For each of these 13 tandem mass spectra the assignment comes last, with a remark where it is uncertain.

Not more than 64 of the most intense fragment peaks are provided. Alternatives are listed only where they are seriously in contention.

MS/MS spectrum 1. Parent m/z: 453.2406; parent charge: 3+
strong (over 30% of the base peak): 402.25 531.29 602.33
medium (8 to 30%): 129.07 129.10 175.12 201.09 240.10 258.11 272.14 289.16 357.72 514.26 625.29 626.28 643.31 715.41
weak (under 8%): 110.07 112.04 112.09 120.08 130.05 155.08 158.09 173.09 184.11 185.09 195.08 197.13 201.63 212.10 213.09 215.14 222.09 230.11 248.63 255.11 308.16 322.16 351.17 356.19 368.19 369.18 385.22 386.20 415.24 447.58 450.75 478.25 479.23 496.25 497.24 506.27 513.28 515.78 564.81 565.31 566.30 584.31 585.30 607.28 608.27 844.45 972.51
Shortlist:
* [+42.0106]-NTKQEIAEINR, high
Calculated monoisotopic mass: 1356.6997 Da
Peak labels:
112.09: R-NH3 immonium
129.07: a1+
158.09: y1-NH3+
173.09: internal-AE-CO
175.12: y1+
185.09: b3-NH3++
201.09: internal-AE
201.63: y3++
230.11: a2+
240.10: b2-H2O+
248.63: b4-H2O++
258.11: b2+
272.14: y2-NH3+
289.16: y2+
322.16: b5++
368.19: b3-H2O+
369.18: b3-NH3+
385.22: y3-NH3+
386.20: b3+
402.25: y3+
478.25: y8-NH3++
496.25: b4-H2O+
513.28: y4-H2O+
514.26: b4+
531.29: y4+
584.31: y5-H2O+
585.30: y5-NH3+
602.33: y5+
625.29: b5-H2O+
626.28: b5-NH3+
643.31: b5+
715.41: y6+
844.45: y7+
972.51: y8+

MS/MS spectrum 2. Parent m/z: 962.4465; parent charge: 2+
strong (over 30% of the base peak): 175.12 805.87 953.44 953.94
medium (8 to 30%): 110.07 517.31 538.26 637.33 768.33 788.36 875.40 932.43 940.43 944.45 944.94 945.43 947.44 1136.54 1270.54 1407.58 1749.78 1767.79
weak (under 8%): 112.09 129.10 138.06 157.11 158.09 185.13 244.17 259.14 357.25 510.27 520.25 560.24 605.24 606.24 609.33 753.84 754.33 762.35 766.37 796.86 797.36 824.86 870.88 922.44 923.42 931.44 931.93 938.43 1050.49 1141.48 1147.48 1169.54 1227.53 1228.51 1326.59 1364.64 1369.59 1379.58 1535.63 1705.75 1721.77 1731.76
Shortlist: no confident match

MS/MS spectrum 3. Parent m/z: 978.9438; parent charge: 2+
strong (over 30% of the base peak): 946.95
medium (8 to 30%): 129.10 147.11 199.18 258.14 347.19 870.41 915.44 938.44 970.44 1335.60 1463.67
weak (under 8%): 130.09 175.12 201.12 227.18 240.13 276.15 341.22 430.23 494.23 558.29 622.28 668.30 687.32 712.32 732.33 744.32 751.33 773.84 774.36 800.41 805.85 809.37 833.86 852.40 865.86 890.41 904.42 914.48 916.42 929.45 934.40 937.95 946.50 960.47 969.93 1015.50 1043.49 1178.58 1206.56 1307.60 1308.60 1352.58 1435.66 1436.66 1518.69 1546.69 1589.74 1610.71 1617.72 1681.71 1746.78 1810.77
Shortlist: unidentified

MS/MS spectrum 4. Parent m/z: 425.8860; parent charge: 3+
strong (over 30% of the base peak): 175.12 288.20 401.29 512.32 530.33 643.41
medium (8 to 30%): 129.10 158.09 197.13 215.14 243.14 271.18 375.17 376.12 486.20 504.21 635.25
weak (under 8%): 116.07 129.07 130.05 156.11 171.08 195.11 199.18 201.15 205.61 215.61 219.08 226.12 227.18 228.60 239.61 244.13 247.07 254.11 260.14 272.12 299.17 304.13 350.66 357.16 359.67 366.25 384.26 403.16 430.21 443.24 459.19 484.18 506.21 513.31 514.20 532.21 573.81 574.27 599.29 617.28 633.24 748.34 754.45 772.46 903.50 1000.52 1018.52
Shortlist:
* MKD[-18.0106]M[+15.9949]ELELLR, moderate
* M[+15.9949]KD[-18.0106]MELELLR, very low
Localization is not certain.
Peak labels, assuming the first:
158.09: y1-NH3+
175.12: y1+
199.18: internal-LL-CO
201.15: y3++
215.14: internal-EL-CO
226.12: internal-KD[-18.0106]
227.18: internal-LL
243.14: internal-EL
260.14: b2+
271.18: y2-NH3+
288.20: y2+
357.16: b3+
384.26: y3-NH3+
401.29: y3+
512.32: y4-H2O+
530.33: y4+
633.24: b5+
643.41: y5+
754.45: y6-H2O+
772.46: y6+

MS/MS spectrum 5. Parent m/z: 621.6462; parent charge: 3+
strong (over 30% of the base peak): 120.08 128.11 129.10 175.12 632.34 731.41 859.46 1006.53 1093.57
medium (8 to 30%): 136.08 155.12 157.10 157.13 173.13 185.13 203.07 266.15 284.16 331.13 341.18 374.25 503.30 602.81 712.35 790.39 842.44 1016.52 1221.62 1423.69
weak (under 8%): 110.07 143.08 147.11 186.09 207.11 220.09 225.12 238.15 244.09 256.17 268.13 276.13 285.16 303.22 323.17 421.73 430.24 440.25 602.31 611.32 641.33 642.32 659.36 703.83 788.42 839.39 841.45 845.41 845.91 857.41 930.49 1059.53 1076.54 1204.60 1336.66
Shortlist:
* [+42.0106]-LQGVSDQSFQVEEAKR, high
Calculated monoisotopic mass: 1861.9170 Da
Peak labels:
120.08: F immonium
128.11: a1+
129.10: internal-GV-CO
157.10: internal-GV
175.12: y1+
186.09: internal-QG
203.07: internal-SD
244.09: internal-DQ
256.17: a2+
266.15: b2-H2O+
276.13: internal-FQ
284.16: b2+
303.22: y2+
323.17: b3-H2O+
331.13: internal-SDQ
341.18: b3+
374.25: y3+
421.73: y7-NH3++
430.24: y7++
440.25: b4+
503.30: y4+
602.31: y10-H2O++
602.81: y10-NH3++
611.32: y10++
632.34: y5+
642.32: b6+
703.83: y12-NH3++
712.35: y12++
731.41: y6+
790.39: y14++
839.39: b8-H2O+
841.45: y7-H2O+
842.44: y7-NH3+
845.41: y15-H2O++
845.91: y15-NH3++
857.41: b8+
859.46: y7+
1006.53: y8+
1076.54: y9-NH3+
1093.57: y9+
1204.60: y10-NH3+
1221.62: y10+
1336.66: y11+
1423.69: y12+

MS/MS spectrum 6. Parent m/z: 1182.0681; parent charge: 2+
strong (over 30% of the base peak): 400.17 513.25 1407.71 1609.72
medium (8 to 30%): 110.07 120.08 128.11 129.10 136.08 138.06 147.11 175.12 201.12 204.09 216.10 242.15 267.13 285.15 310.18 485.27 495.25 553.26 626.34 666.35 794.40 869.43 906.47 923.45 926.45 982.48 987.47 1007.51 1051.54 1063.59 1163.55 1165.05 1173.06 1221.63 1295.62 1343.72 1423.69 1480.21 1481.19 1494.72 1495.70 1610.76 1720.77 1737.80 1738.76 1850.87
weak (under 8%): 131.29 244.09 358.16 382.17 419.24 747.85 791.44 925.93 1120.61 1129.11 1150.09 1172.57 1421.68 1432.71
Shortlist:
* [+42.0106]-LEDLLQDAQDEKEQLNEYK, high
Calculated monoisotopic mass: 2362.1176 Da
Peak labels:
128.11: a1+
129.10: y1-H2O+
136.08: Y immonium
147.11: y1+
216.10: internal-QD-CO
242.15: internal-LQ
244.09: internal-QD
267.13: b2-H2O+
285.15: b2+
310.18: y2+
358.16: internal-EDL
382.17: b3-H2O+
400.17: b3+
495.25: b4-H2O+
513.25: b4+
553.26: y4+
626.34: b5+
666.35: y5+
747.85: y12++
794.40: y6+
869.43: b7+
923.45: y7+
925.93: y15++
982.48: y16++
1051.54: y8+
1163.55: y9-NH3+
1173.06: prec-H2O++
1295.62: y10+
1423.69: y11+
1494.72: y12+
1609.72: y13+
1720.77: y14-NH3+
1737.80: y14+
1850.87: y15+

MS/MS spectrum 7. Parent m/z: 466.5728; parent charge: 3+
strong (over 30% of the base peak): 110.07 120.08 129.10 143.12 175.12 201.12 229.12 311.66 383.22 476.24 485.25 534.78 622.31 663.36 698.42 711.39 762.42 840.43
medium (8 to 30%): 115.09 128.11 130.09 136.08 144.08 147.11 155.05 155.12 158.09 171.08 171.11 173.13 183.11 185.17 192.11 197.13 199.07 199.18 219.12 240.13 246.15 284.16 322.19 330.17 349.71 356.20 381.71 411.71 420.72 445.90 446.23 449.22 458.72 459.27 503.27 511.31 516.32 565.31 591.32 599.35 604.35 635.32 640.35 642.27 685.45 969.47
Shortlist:
* [+27.9949]-TSLVEEAEKHAR, moderate
* TS[+27.9949]LVEEAEKHAR, very low
Localization is not certain.
Peak labels, assuming the first:
110.07: H immonium
158.09: y1-NH3+
175.12: y1+
192.11: y3++
199.07: b2-H2O+
246.15: y2+
330.17: b3+
356.20: y6++
383.22: y3+
411.71: y7-H2O++
420.72: y7++
476.24: y8-H2O++
485.25: y8++
511.31: y4+
534.78: y9++
591.32: y10++
640.35: y5+
711.39: y6+
840.43: y7+
969.47: y8+

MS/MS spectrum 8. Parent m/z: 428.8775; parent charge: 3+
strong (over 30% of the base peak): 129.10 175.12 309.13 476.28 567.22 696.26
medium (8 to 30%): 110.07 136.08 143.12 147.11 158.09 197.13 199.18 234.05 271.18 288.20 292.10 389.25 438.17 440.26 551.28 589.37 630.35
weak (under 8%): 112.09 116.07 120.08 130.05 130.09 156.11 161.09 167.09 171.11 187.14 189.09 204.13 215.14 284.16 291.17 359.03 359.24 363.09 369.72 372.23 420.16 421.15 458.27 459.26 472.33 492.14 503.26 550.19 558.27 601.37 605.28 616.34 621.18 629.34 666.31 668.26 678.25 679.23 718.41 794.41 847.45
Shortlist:
* [+57.0215]-NHEEEISTLR, low
* NH[+57.0215]EEEISTLR, very low
Localization is not certain.
Peak labels, assuming the first:
110.07: H immonium
112.09: R-NH3 immonium
158.09: y1-NH3+
161.09: internal-ST-CO
175.12: y1+
187.14: internal-TL-CO
189.09: internal-ST
197.13: internal-TL-H2O
215.14: internal-TL
271.18: y2-NH3+
288.20: y2+
292.10: b2-NH3+
309.13: b2+
372.23: y3-NH3+
389.25: y3+
420.16: b3-H2O+
421.15: b3-NH3+
438.17: b3+
458.27: y4-H2O+
459.26: y4-NH3+
476.28: y4+
550.19: b4-NH3+
567.22: b4+
589.37: y5+
668.26: a5+
678.25: b5-H2O+
679.23: b5-NH3+
696.26: b5+
718.41: y6+
847.45: y7+

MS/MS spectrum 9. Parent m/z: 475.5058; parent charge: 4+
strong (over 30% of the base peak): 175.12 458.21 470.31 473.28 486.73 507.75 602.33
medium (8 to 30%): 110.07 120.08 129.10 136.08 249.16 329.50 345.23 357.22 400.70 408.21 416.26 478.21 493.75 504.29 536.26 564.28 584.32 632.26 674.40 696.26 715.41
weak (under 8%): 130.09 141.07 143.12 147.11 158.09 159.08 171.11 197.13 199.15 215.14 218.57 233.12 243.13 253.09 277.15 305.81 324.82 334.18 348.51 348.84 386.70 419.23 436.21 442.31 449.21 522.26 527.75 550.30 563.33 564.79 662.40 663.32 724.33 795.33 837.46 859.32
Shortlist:
* GGRHPSAH[+57.0215]DVILEGAGLR, low
* GGRHPSAHD[+57.0215]VILEGAGLR, very low
Localization is not certain.
Peak labels, assuming the first:
110.07: H immonium
158.09: y1-NH3+
175.12: y1+
324.82: b9+++
345.23: y3+
408.21: b4+
416.26: y4+
473.28: y5+
478.21: b9-NH3++
486.73: b9++
527.75: b10-NH3++
536.26: b10++
584.32: y6-H2O+
602.33: y6+
715.41: y7+

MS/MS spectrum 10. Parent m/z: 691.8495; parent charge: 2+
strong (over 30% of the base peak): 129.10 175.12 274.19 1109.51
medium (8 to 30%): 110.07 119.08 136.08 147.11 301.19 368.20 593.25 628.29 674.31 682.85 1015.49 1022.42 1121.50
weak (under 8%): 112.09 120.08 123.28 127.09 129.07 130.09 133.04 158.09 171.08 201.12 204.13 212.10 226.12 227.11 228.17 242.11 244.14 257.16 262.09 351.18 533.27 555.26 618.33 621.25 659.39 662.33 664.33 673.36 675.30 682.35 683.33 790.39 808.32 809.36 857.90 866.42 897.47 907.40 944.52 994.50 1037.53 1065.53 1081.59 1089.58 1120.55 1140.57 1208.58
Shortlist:
* [+26.0157]-QGRPQSWQDVR, high
Calculated monoisotopic mass: 1381.6851 Da
Peak labels:
112.09: R-NH3 immonium
127.09: a1+
158.09: y1-NH3+
175.12: y1+
212.10: b2+
226.12: internal-PQ
257.16: y2-NH3+
274.19: y2+
351.18: b3-NH3+
368.20: b3+
555.26: b9++
662.33: b6-H2O+
682.85: prec-H2O++
683.33: prec-NH3++
790.39: y6+
866.42: b7+
994.50: b8+
1015.49: y8+
1109.51: b9+
1208.58: b10+

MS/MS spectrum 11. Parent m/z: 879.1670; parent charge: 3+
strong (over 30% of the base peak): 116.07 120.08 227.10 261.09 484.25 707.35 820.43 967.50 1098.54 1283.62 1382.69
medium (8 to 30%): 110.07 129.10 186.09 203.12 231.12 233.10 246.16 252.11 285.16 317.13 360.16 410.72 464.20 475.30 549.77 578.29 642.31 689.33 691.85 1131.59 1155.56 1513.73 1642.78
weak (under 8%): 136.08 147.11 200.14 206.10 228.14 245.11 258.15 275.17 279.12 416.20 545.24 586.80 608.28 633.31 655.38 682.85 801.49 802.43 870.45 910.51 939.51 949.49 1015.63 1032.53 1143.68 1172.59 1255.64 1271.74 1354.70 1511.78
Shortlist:
* LK[+57.0215]QEVSPALNNLQQTLNIVTVQK, very low
* [+57.0215]-LKQEVSPALNNLQQTLNIVTVQK, very low
Localization is not certain.
Peak labels, assuming the first:
129.10: y1-H2O+
147.11: y1+
258.15: y2-NH3+
275.17: y2+
475.30: y4+
655.38: b5+
801.49: y7+
802.43: b14-NH3++
910.51: b8+
1015.63: y9+
1143.68: y10+
1271.74: y11+

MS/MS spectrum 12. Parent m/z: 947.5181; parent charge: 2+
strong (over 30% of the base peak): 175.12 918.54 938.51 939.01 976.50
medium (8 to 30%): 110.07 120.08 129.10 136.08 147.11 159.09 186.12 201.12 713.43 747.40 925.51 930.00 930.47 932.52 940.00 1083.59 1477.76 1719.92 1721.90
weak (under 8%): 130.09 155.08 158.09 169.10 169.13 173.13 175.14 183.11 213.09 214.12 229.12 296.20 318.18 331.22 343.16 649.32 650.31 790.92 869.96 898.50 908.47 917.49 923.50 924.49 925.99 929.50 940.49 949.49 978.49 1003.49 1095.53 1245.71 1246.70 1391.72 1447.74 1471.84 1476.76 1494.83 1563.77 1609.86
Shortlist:
* LSLSPEVLDLTSNSLKR plus a sodium ion in place of a proton (+21.982 Da), site not determined, low
Peak labels:
158.09: y1-NH3+
173.13: a2+
175.12: y1+
183.11: b2-H2O+
201.12: b2+
229.12: internal-LD
296.20: b3-H2O+
649.32: b6+
747.40: y13++
790.92: y14++
918.54: y8+
938.51: prec-H2O++
939.01: prec-NH3++
976.50: b9+
1245.71: y11+
1391.72: b13+
1476.76: y13-NH3+
1477.76: y13-NH3+ iso1
1719.92: b16+

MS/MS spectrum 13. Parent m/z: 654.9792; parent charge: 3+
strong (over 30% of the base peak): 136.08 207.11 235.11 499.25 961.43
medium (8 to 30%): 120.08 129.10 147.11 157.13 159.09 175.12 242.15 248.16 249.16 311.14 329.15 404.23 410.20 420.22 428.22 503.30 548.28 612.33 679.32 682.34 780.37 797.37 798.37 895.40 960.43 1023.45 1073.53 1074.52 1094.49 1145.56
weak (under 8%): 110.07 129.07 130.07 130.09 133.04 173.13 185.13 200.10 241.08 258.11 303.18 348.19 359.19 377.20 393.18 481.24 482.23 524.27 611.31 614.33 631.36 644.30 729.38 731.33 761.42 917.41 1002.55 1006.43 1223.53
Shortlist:
* [+42.0106]-QGTVALQEAQDTMQGTSR, high
Calculated monoisotopic mass: 1961.9113 Da
Peak labels:
175.12: y1+
200.10: a2+
311.14: b3-H2O+
329.15: b3+
410.20: b4-H2O+
420.22: y4+
428.22: b4+
481.24: b5-H2O+
482.23: b5-NH3+
499.25: b5+
548.28: y5+
679.32: y6+
780.37: y7+
895.40: y8+
1006.43: y9-NH3+
1023.45: y9+
1094.49: y10+
1223.53: y11+

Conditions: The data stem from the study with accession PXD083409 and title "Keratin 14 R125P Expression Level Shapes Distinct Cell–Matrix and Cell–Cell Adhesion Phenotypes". The sample derives from Homo sapiens. The study asks how the expression level of the dominant keratin 14 R125P mutation, which causes epidermolysis bullosa simplex, reshapes the adhesome and matrisome. Integrin adhesion complexes were isolated from isogenic human keratinocyte lines expressing defined ratios of wild-type and mutant K14 and quantified by label-free spectral-count proteomics. Enzyme: trypsin. The measurements were made on Q Exactive HF.